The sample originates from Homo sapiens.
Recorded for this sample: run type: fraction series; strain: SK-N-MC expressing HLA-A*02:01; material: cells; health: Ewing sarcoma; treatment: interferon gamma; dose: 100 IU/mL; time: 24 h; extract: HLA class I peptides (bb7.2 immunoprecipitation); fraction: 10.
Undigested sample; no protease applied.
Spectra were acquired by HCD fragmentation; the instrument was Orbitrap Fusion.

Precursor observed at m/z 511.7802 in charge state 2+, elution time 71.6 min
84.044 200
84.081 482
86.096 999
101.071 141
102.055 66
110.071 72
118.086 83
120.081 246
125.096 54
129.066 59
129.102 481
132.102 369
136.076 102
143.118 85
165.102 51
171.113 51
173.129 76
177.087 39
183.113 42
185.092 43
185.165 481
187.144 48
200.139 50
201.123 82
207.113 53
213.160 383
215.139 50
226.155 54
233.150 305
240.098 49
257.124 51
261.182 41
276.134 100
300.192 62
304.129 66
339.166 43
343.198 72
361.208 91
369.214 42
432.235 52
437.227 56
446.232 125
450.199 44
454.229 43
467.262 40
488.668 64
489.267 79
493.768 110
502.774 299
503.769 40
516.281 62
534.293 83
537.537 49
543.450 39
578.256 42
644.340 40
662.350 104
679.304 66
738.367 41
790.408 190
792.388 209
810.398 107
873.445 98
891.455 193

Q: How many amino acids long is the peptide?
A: The peptide is 9 residues long.

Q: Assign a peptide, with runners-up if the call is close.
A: VLSSFQQTL
Posterior probability: 0.99

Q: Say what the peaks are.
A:
132.102 y1
233.150 y2
361.208 y3
489.267 y4
810.398 y7
213.160 b2
300.192 b3
534.293 b5
662.350 b6
790.408 b7
891.455 b8
215.139 y2-H2O
343.198 y3-H2O
792.388 y7-H2O
369.214 b4-H2O
516.281 b5-H2O
644.340 b6-H2O
873.445 b8-H2O
185.165 a2
502.774 p-H2O 2+
173.129 int(LS-CO)
183.113 int(LS-H2O)
201.123 int(LS)
257.124 int(QQ)
276.134 int(FQ)
450.199 int(SSFQ)
84.044 immonium Q-NH3
86.096 immonium L/I
101.071 immonium Q
120.081 immonium F

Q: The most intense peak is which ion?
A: For m/z 86.096, the assignment is immonium L/I: the immonium ion of leucine or isoleucine.